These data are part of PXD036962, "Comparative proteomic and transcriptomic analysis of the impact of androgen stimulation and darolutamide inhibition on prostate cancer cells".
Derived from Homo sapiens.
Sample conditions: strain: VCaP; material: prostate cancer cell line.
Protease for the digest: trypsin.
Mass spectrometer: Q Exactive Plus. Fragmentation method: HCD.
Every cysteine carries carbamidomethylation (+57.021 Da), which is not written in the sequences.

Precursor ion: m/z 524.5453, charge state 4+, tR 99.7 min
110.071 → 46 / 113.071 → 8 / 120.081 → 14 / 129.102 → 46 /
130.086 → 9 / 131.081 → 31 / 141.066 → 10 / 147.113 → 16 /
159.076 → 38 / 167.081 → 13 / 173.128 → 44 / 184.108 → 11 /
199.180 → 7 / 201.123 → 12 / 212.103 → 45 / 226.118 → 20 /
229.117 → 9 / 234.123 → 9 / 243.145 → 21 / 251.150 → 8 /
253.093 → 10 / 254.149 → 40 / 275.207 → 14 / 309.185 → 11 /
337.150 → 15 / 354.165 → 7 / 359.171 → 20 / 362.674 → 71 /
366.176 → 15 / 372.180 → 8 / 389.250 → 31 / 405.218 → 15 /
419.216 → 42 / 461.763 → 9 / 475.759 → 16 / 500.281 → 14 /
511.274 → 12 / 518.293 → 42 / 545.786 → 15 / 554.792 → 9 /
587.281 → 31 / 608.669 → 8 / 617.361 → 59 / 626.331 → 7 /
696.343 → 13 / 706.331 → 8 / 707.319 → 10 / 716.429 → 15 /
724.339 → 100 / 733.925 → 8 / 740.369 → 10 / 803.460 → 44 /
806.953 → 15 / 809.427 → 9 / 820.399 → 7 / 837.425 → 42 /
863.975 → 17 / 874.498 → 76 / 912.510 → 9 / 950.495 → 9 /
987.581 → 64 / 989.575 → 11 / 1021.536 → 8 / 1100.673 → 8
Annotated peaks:
147.113  y1
275.207  y2
389.250  y3
518.293  y4
617.361  y5
309.185  y5(2+)
716.429  y6
803.460  y7
874.498  y8
987.581  y9
1100.673  y10
806.953  y14(2+)
863.975  y15(2+)
912.510  y16(2+)
608.669  y16(3+)
159.076  b2
554.792  b10(2+)
129.102  y1-18
130.086  y1-17
500.281  y4-18
141.066  b2-18
254.149  b3-18
545.786  b10-18(2+)
131.081  a2
173.128  SL-28 internal
184.108  PN-28 internal
201.123  SL internal
212.103  PN internal
229.117  LD internal
243.145  NK internal
251.150  HI internal
253.093  DH internal
359.171  PNF internal
366.176  LDH internal
587.281  PNFLD internal
724.339  PNFLDH internal
110.071  imm. H
120.081  imm. F
Proposed sequence: ASLPNFLDHIIASVVENKK - 99%
Modifications: none
Explained intensity: 72%
Cleavages seen: 14 of 18
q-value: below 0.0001
From protein: Lysine-specific demethylase 3B (KDM3B, Q7LBC6)
Protein positions: 1330-1348
Precursor neutral mass: 2094.152 Da
Order not shown by the fragments: A1-S2, F6-H9